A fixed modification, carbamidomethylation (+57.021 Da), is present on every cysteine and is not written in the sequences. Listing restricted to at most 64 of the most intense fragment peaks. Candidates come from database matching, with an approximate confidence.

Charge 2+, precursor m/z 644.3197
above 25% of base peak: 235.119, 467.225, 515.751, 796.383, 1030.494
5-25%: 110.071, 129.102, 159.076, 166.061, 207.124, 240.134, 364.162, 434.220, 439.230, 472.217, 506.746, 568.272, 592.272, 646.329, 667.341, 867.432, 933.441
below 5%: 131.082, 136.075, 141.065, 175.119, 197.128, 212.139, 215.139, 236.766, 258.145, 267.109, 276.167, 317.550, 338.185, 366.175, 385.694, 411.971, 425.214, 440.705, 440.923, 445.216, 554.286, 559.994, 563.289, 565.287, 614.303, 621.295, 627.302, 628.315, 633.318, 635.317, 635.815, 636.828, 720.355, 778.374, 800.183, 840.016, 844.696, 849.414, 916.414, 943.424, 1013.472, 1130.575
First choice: GTVPHEVETRY
How sure: secure, 99%
PTMs: none; Mass error: -0.5 ppm; Cleavages seen: 8 of 10; Protein's organism: Prevotella intermedia; Neutral mass: 1286.625 Da; Cleavage: one end was not made by the enzyme; Order not shown by the fragments: G1-T2, R10-Y11
Identified fragments: 110.071 Imm-H | 131.082 a2+ | 136.075 Imm-Y | 141.065 b2-H2O+ | 159.076 b2+ | 197.128 internal-VP | 207.124 internal-PH-CO | 235.119 internal-PH | 240.134 b3-H2O+ | 258.145 b3+ | 267.109 internal-HE | 338.185 y2+ | 364.162 internal-PHE | 366.175 internal-HEV | 439.230 y3+ | 467.225 y7++ | 506.746 y8-H2O++ | 515.751 y8++ | 565.287 y9++ | 568.272 y4+ | 592.272 internal-PHEVE | 621.295 b6+ | 635.317 parent-H2O++ | 667.341 y5+ | 778.374 y6-H2O+ | 796.383 y6+ | 849.414 b8+ | 916.414 y7-NH3+ | 933.441 y7+ | 1013.472 y8-NH3+ | 1030.494 y8+

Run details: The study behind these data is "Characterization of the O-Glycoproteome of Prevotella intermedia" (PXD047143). Sample: Prevotella intermedia ATCC 25611 = DSM 20706. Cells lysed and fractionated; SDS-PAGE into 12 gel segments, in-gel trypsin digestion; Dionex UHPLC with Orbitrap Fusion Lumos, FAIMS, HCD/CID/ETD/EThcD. Experimental condition: strain: ATCC 25611. Protein cleavage by trypsin. Measured on Orbitrap Fusion Lumos.